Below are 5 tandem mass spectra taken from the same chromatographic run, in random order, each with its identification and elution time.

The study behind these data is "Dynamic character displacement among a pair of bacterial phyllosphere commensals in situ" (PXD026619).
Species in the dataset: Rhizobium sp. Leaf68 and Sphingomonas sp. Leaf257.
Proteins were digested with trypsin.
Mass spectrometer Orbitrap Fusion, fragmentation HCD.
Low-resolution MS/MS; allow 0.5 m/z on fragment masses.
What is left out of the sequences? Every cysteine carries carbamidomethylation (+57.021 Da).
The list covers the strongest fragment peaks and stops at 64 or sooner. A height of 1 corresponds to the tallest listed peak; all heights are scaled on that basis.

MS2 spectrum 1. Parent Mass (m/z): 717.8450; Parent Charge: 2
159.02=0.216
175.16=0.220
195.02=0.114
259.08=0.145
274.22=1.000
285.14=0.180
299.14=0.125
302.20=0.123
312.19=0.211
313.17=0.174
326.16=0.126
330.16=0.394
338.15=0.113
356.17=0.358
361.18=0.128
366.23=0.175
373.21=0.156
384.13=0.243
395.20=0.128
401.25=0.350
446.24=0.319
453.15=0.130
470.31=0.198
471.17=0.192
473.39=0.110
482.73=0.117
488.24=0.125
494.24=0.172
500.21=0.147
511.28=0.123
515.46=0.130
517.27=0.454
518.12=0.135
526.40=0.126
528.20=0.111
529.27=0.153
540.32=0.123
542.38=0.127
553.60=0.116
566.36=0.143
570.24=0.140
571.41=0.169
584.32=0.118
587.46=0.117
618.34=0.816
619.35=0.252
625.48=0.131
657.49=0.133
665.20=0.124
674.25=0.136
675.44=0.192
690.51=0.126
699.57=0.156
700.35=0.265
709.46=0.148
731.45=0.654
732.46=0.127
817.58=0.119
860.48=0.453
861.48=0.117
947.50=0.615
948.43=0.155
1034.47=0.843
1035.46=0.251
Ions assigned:
159.02	b2
175.16	y1
274.22	y2
302.20	a4
312.19	b4-H2O
330.16	b4
366.23	y7++
373.21	a5
384.13	b5-NH3
401.25	b5
446.24	y4
470.31	b6-H2O
488.24	b6
517.27	y5
518.12	y5 isotope
618.34	y6
619.35	y6 isotope
731.45	y7
732.46	y7 isotope
860.48	y8
861.48	y8 isotope
947.50	y9
948.43	y9 isotope
1034.47	y10
1035.46	y10 isotope
Peptide: ASGNASSELTAGDVR
Confidence: 99%
Lower-ranked matches: none close
Recorded at 29.0 min

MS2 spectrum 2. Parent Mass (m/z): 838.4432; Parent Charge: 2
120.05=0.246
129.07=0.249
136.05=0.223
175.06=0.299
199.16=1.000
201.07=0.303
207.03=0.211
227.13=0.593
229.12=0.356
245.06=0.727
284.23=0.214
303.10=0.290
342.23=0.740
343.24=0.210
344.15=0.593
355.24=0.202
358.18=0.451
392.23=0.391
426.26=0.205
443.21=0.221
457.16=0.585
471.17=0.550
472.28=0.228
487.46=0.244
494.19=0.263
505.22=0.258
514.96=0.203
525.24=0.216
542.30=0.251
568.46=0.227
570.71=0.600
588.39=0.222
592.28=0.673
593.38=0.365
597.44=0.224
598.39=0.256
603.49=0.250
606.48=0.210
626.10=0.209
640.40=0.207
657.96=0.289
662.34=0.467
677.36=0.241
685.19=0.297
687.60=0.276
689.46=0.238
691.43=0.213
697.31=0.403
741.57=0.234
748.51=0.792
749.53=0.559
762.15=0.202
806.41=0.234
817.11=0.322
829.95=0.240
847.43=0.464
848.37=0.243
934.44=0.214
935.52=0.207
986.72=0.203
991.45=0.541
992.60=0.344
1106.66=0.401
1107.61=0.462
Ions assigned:
129.07	y1-H2O
199.16	a2
227.13	b2
342.23	b3
392.23	y4
443.21	a4
471.17	b4
472.28	b4 isotope
505.22	y5
542.30	a5
592.28	y6
603.49	y13++
685.19	b6
691.43	y7
748.51	y8
847.43	y9
848.37	y9 isotope
934.44	y10
991.45	y11
992.60	y11 isotope
1106.66	y12
Peptide: LLDEVDGSVGVSLSGTK
Confidence: 99%
Lower-ranked matches: none close
Recorded at 69.4 min

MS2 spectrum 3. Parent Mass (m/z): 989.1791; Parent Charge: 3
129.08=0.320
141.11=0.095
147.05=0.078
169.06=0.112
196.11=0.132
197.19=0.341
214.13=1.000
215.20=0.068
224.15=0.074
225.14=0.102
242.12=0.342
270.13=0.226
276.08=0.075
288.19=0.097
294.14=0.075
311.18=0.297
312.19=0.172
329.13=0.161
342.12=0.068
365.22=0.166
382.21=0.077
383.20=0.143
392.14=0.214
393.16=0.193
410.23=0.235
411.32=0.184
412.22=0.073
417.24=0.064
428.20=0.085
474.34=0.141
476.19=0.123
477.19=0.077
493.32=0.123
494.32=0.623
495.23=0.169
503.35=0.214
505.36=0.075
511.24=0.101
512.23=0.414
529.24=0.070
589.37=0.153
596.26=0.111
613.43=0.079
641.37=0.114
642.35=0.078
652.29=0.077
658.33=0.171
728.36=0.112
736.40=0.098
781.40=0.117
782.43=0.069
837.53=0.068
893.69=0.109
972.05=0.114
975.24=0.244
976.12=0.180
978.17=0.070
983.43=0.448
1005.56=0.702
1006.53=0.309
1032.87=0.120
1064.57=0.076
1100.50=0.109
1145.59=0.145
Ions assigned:
129.08	y1-H2O
147.05	y1
214.13	a2
224.15	b2-H2O
225.14	b2-NH3
242.12	b2
311.18	b3-H2O
329.13	b3
410.23	b4-H2O
428.20	b4
474.34	y4
503.35	y9++
511.24	b5-H2O
512.23	b5-NH3
529.24	b5
589.37	y5
596.26	y17+++ or y11++
658.33	b6-H2O
736.40	y6
837.53	y7
893.69	y17++
972.05	b18-H2O++
975.24	y18++
983.43	precursor-H2O+++
1005.56	y9
1006.53	y9 isotope
1032.87	y19++
1145.59	y21++
Peptide: QISVTFPEDYPAKDLAGQPATFDLTIK
Confidence: 99%
Lower-ranked matches: none close
Recorded at 97.6 min

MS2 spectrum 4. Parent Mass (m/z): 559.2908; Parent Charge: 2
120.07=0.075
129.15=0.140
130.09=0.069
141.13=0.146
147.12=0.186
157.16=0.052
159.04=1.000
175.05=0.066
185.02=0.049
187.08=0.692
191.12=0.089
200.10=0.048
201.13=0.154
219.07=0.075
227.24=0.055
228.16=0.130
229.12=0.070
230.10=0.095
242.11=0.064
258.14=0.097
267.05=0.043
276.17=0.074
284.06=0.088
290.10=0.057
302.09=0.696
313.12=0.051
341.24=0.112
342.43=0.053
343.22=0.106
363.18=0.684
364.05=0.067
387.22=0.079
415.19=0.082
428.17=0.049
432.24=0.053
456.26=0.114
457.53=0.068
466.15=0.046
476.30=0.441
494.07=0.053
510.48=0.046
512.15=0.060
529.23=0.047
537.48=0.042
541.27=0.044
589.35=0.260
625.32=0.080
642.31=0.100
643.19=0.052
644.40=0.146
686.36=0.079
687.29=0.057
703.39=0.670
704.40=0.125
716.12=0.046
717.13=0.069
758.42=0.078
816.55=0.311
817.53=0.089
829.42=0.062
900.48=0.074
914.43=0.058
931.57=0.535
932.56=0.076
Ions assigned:
129.15	y1-H2O
147.12	y1
159.04	a2
187.08	b2
258.14	y2-H2O
276.17	y2
284.06	b3-H2O
302.09	b3
343.22	y6-H2O++
363.18	y3
364.05	y3 isotope
387.22	a4
415.19	b4
476.30	y4
512.15	b5-NH3
529.23	b5
589.35	y5
625.32	b6-NH3
642.31	b6
643.19	b6 isotope
686.36	y6-NH3
703.39	y6
704.40	y6 isotope
816.55	y7
817.53	y7 isotope
914.43	y8-NH3
931.57	y8
932.56	y8 isotope
Peptide: DADLNLISEK
Confidence: 98%
Lower-ranked matches: none close
Recorded at 52.5 min

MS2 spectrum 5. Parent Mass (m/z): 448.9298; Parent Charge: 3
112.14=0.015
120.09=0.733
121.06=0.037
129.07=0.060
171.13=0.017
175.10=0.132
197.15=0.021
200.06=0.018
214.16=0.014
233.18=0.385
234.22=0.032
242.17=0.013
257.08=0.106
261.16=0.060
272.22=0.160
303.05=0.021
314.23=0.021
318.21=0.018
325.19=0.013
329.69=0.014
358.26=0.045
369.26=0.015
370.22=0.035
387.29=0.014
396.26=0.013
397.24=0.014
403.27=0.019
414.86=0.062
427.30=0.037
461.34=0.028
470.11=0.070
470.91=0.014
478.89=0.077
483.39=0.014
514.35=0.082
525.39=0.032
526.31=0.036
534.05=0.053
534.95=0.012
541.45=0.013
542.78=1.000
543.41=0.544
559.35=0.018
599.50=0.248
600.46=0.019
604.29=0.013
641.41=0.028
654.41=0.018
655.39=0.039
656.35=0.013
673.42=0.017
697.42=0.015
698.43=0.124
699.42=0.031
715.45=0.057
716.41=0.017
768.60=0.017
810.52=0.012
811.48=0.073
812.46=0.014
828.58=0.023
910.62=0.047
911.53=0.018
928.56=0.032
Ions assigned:
120.09	F immonium
175.10	y1
233.18	a2
261.16	b2
272.22	y4++
314.23	y2-NH3
358.26	y6++
414.86	y7++
427.30	y3-NH3
478.89	y8++
514.35	y9++
525.39	y4-H2O
526.31	y4-NH3
542.78	y10++
543.41	y4
599.50	y11++
641.41	y5-NH3
698.43	y6-NH3
699.42	y6-NH3 isotope
715.45	y6
716.41	y6 isotope
811.48	y7-NH3
812.46	y7-NH3 isotope
828.58	y7
Peptide: FLGAQLGDVIRR
Confidence: 99%
Lower-ranked matches: none close
Recorded at 68.1 min